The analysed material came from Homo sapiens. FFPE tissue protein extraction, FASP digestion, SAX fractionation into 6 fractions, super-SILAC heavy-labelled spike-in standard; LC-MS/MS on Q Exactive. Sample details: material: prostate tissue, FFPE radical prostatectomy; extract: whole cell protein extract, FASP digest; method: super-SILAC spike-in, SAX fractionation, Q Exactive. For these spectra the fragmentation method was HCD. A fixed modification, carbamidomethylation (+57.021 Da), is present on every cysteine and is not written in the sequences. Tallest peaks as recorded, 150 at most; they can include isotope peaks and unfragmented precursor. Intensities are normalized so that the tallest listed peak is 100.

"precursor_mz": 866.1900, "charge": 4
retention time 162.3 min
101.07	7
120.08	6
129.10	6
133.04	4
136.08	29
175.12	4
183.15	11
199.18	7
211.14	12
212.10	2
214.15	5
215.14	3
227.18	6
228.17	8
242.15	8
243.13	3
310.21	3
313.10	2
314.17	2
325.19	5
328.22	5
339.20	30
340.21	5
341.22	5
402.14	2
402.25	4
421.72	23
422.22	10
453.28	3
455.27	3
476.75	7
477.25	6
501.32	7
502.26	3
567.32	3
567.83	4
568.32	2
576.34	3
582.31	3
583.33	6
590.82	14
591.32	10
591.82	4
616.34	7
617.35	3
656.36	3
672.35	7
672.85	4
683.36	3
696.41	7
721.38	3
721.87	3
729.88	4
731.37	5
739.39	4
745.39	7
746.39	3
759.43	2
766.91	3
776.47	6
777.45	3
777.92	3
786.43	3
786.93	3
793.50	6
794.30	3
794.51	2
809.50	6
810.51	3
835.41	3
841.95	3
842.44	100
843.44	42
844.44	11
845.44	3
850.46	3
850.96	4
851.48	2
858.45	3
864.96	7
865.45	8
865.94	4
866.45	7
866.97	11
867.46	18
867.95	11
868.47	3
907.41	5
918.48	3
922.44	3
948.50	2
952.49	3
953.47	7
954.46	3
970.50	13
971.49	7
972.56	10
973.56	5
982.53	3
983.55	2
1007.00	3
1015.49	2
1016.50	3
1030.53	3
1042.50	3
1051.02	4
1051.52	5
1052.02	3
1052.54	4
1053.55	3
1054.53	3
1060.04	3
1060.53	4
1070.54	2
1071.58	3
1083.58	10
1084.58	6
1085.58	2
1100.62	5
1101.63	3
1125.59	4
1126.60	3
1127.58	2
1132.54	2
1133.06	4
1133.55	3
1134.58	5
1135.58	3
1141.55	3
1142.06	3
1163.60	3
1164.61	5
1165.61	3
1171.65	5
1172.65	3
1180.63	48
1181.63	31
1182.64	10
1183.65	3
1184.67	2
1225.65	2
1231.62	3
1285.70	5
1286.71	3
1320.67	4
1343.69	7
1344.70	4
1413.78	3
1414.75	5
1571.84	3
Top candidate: QIVKPLNPNFCFLQCTSAYPLQPEDVNLR (98%)
Modifications: only the fixed ones
Molecular formula: C155H241N41O45S2
Precursor mass error: +1.1 ppm
Share of listed intensity explained: 68%
Protein match: N-acetylneuraminate-9-phosphate synthase (NANS, Q9NR45)
Protein positions: 170-198
Taxon: Homo sapiens
Order not fixed by the main ion series: Q1-I2, K4-N7, P8-F10, C15-S17, N27-L28
Labelled peaks: 175.12 (y1+), 402.25 (y3+), 501.32 (y4+), 616.34 (y5+), 745.39 (y6+), 842.44 (y7+), 421.72 (y7++), 970.50 (y8+), 1083.58 (y9+), 1180.63 (y10+), 590.82 (y10++), 1343.69 (y11+), 672.35 (y11++), 1414.75 (y12+), 242.15 (b2+), 341.22 (b3+), 793.50 (b7+), 576.34 (b10++), 656.36 (b11++), 729.88 (b12++), 1571.84 (b13+), 786.43 (b13++), 850.46 (b14++), 1060.04 (b18++), 1141.55 (b19++), 952.49 (y8-H2O+), 953.47 (y8-NH3+), 476.75 (y8-H2O++), 1163.60 (y10-NH3+), 582.31 (y10-NH3++), 776.47 (b7-NH3+), 567.32 (b10-H2O++), 567.83 (b10-NH3++), 721.38 (b12-NH3++), 777.92 (b13-NH3++), 841.95 (b14-NH3++), 1015.49 (b17-H2O++), 1051.02 (b18-H2O++), 1132.54 (b19-H2O++), 1133.06 (b19-NH3++), 101.07 (a1+), 214.15 (a2+), 183.15 (int(PL-CO)), 211.14 (int(PL)), 212.10 (int(NP)), 228.17 (int(VK)), 325.19 (int(PLN)), 339.20 (int(PLQ)), 453.28 (int(KPLN)), 120.08 (immonium F), 133.04 (immonium C(cam)), 136.08 (immonium Y), 340.21 (int(PLQ) M+1), 422.22 (y7++ M+1), 477.25 (y8-H2O++ M+1), 591.32 (y10++ M+1), 591.82 (y10++ M+2), 617.35 (y5+ M+1), 672.85 (y11++ M+1), 746.39 (y6+ M+1), 786.93 (b13++ M+1), 794.51 (b7+ M+1), 843.44 (y7+ M+1), 844.44 (y7+ M+2), 845.44 (y7+ M+3), 850.96 (b14++ M+1), 971.49 (y8+ M+1), 1060.53 (b18++ M+1), 1084.58 (y9+ M+1), 1085.58 (y9+ M+2), 1142.06 (b19++ M+1), 1181.63 (y10+ M+1), 1182.64 (y10+ M+2), 1344.70 (y11+ M+1)